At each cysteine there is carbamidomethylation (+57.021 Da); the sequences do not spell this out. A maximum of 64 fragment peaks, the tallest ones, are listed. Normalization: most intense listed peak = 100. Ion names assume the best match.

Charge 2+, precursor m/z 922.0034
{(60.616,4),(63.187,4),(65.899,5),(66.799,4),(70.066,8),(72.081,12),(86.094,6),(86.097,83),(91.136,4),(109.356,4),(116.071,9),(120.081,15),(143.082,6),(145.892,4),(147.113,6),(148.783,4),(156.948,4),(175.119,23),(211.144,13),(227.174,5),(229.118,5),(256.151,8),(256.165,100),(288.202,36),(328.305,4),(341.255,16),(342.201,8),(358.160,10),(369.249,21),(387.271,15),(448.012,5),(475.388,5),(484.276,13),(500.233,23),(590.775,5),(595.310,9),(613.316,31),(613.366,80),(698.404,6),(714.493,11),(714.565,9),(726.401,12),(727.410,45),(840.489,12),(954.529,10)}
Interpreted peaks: b3 = 256.165; imm L/I = 86.097; y5 = 613.366; y6 = 727.410; y2 = 288.202; b6 = 613.316; y1 = 175.119; b4 = 369.249; a4 = 341.255; y3 = 387.271; b5 = 484.276; y7 = 840.489; imm V = 72.081; b7 = 726.401; y8 = 954.529; int IDE = 358.160; b6-H2O = 595.310; int LID = 342.201; imm P = 70.066; b2 = 143.082; a7 = 698.404; int LI = 227.174; int ID = 229.118
Putative IDs: {"AALIDELYNLNPEVLR": "high, 99%"}
Molecular formula: C83H135N21O26
Backbone bonds with an ion: 13 of 15
Protein: Hydroxyethylthiazole kinase (CNAG_04230, J9VR92)
Species: Cryptococcus neoformans
Order taken from the database: P12-E13

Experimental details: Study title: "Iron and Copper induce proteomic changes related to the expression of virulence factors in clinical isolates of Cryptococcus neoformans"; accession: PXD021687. Sample organism: Cryptococcus neoformans VNI. Sample conditions: strain: clinical isolate 2807 (VNI); material: cytoplasmic protein extract of yeast cells; medium: minimal medium. Digest: trypsin. Source instrument: Q Exactive HF.